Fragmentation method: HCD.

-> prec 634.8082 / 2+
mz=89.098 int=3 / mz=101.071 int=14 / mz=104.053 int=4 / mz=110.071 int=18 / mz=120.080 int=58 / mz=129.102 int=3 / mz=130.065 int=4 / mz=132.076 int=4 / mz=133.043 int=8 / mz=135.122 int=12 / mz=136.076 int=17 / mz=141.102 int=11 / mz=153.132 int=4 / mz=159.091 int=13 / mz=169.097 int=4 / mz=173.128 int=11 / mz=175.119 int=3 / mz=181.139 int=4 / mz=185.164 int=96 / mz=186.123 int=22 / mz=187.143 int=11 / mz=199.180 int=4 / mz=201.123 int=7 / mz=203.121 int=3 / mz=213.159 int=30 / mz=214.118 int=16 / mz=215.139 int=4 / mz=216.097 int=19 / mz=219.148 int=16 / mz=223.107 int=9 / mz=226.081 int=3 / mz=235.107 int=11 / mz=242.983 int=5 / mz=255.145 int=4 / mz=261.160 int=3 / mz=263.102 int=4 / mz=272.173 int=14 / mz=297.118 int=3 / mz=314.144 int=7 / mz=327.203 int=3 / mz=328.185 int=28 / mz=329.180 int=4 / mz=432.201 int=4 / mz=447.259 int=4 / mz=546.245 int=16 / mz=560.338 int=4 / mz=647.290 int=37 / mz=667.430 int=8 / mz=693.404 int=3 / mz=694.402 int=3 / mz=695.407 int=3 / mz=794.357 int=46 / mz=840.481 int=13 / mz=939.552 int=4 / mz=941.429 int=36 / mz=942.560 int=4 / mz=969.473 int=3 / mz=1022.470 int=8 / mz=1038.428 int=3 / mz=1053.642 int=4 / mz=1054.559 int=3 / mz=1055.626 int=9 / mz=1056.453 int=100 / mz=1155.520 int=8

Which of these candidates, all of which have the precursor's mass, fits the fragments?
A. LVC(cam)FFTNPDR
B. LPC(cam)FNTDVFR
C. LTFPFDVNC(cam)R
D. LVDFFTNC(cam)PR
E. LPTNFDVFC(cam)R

Choice D, LVDFFTNC(cam)PR. How many b and y ions match? 4 for A, 2 for B, 3 for C, 11 for D and 2 for E.

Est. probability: 99%
Identified fragments: 175.119 (y1 +R) | 272.173 (y2 +P) | 432.201 (y3 +C(cam)) | 546.245 (y4 +N) | 647.290 (y5 +T) | 794.357 (y6 +F) | 941.429 (y7 +F) | 1056.453 (y8 +D) | 1155.520 (y9 +V) | 213.159 (b2 +LV) | 328.185 (b3 +D) | 255.145 (y2-NH3) | 185.164 (a2) | 216.097 (internal TN) | 235.107 (internal DF-CO) | 263.102 (internal DF) | 120.080 (Imm-F) | 133.043 (Imm-C(cam))